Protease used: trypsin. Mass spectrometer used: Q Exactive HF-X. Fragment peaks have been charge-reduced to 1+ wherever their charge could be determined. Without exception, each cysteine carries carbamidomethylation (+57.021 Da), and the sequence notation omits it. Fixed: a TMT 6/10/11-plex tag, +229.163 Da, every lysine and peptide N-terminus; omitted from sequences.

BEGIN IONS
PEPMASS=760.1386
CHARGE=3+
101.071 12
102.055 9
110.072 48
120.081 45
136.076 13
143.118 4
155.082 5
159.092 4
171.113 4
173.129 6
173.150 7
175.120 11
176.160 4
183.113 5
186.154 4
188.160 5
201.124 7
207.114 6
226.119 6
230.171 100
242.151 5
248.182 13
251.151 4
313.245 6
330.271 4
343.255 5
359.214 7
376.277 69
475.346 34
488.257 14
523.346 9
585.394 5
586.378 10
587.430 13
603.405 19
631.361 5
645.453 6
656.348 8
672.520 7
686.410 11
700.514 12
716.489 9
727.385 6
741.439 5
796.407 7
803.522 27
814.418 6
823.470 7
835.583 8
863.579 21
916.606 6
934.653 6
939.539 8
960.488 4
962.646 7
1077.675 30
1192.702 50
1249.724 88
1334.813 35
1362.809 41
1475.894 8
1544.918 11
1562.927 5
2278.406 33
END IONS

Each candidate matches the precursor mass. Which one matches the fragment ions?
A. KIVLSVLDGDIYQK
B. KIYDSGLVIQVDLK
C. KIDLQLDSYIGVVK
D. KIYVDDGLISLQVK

Best fit: D
b and y ions matched to peaks: 3 for A, 5 for B, 6 for C and 16 for D.

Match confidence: 99%
Marked peaks:
mz,ion
101.071,imm(Q)
136.076,imm(Y)
143.118,internal-GL-CO
171.113,internal-GL
173.129,internal-IS-CO
183.113,internal-IS-H2O
201.124,internal-IS
230.171,tag ion
242.151,internal-LQ
376.277,y1
475.346,y2
585.394,y3-H2O
586.378,y3-NH3
587.430,b1
603.405,y3
672.520,a2
700.514,b2
716.489,y4
803.522,y5
835.583,a3
863.579,b3
916.606,y6
934.653,a4
962.646,b4
1077.675,b5
1192.702,b6
1249.724,b7
1334.813,a8
1362.809,b8
1475.894,b9
1544.918,b10-H2O
1562.927,b10
2278.406,p